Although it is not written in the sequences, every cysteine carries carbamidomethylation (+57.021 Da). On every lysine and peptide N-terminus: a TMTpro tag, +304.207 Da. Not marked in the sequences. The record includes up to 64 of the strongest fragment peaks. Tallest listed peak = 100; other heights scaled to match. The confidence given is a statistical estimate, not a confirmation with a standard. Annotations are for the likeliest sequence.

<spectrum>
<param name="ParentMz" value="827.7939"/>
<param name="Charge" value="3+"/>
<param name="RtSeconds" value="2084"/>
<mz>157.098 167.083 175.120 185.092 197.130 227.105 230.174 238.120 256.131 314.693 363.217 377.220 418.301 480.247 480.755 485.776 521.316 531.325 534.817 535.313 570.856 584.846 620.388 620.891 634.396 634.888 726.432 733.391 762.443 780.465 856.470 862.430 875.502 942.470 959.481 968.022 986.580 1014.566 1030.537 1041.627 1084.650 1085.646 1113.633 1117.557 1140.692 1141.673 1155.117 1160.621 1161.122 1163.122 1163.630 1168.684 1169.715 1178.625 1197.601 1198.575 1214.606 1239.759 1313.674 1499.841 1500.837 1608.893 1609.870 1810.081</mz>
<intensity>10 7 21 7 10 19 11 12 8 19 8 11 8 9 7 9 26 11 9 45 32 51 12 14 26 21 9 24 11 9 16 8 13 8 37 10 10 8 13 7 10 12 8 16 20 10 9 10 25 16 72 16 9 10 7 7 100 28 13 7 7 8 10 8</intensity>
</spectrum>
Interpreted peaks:
175.120 → y1 +R
377.220 → y3 +TT
733.391 → y6 +VQE
862.430 → y7 +E
959.481 → y8 +P
480.247 → y8^2+
1030.537 → y9 +A
1117.557 → y10 +S
1214.606 → y11 +P
1313.674 → y12 +V
485.776 → b6^2+
535.313 → b7^2+ +V
1168.684 → b8 +V
584.846 → b8^2+
726.432 → b11^2+ +VPS
942.470 → y8-NH3
531.325 → b2-NH3
314.693 → b3-NH3^2+
363.217 → b4-NH3^2+
856.470 → b5-NH3
1140.692 → a8
157.098 → PS-CO internal
167.083 → PS-H2O internal
185.092 → PS internal
197.130 → PV internal
227.105 → PE internal
238.120 → PSA-H2O internal
256.131 → PSA internal
Assignment: SRPPMPVVVPSAPEVQETTR
Match confidence: 99%
Next best: none
PTMs: only the fixed ones | Elemental formula: C102[13C]7H182N28[15N]2O33S | Error: +8.7 ppm | Residues whose order the peaks leave open: S1-P6, V15-E17

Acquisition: Sample source (organism): Mus musculus. Proteins were subjected to digestion with trypsin. MS instrument: Orbitrap Fusion Lumos.